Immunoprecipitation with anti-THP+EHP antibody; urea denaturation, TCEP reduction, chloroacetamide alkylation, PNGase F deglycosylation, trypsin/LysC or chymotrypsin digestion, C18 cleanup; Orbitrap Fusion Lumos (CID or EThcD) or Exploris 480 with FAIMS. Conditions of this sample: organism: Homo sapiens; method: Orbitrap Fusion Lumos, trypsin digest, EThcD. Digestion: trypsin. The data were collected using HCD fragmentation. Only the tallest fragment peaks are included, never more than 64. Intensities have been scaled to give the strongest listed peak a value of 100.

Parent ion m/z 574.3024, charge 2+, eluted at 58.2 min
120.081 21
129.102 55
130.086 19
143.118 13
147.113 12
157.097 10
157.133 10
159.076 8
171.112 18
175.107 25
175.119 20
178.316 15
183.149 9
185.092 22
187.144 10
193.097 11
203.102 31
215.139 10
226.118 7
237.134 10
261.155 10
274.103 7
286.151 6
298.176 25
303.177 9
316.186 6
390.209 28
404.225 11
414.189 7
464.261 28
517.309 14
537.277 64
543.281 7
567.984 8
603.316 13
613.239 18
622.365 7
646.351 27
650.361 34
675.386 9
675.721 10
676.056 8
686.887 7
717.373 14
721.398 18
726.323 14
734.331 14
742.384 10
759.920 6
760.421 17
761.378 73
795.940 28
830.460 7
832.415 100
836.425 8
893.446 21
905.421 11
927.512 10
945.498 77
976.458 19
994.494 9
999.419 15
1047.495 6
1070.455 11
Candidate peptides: {"TTLADELTQR": "very high, 99%"}
Calculated monoisotopic mass: 1146.5881 Da
Bond coverage: 8 of 9
Residues whose order the peaks leave open: none
Annotation: 175.11 a2, 175.12 y1, 185.09 b2-H2O, 203.10 b2, 286.15 y2-NH3, 298.18 b3-H2O, 303.18 y2, 316.19 b3, 404.23 y3, 517.31 y4, 646.35 y5, 761.38 y6, 832.42 y7, 945.50 y8